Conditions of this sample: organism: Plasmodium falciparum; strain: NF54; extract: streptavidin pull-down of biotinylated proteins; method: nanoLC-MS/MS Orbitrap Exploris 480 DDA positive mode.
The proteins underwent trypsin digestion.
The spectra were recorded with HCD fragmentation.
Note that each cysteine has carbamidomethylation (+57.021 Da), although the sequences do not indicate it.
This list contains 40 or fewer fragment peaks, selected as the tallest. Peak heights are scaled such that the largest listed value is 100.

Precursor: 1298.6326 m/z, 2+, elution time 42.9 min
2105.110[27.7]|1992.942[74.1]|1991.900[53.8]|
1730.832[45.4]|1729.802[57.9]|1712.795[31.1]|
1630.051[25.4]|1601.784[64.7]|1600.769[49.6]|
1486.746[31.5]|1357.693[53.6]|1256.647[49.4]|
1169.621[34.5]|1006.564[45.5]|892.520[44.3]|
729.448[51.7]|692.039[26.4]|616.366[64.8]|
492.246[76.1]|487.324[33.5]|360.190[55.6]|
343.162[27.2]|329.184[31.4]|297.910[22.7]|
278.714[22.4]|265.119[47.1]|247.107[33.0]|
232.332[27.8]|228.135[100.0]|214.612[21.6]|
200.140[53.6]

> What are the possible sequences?
YTINIDFENETSYNYIENIIK
Est. probability: 99%

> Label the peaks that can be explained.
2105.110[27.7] unassigned|1992.942[74.1] unassigned|1991.900[53.8] y16|
1730.832[45.4] unassigned|1729.802[57.9] y14|1712.795[31.1] y14-NH3|
1630.051[25.4] unassigned|1601.784[64.7] y13+i|1600.769[49.6] y13|
1486.746[31.5] y12|1357.693[53.6] y11|1256.647[49.4] y10|
1169.621[34.5] y9|1006.564[45.5] y8|892.520[44.3] y7|
729.448[51.7] y6|692.039[26.4] unassigned|616.366[64.8] y5|
492.246[76.1] b4|487.324[33.5] y4|360.190[55.6] b3-H2O|
343.162[27.2] internal NID|329.184[31.4] internal TIN|297.910[22.7] unassigned|
278.714[22.4] unassigned|265.119[47.1] b2|247.107[33.0] b2-H2O|
232.332[27.8] unassigned|228.135[100.0] internal IN|214.612[21.6] unassigned|
200.140[53.6] internal IN-CO

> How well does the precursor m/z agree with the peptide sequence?
With a calculated m/z of 1298.6263, the error comes to +4.8 ppm.

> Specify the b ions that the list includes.
b2 and b4.

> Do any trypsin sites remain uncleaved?
The peptide contains none.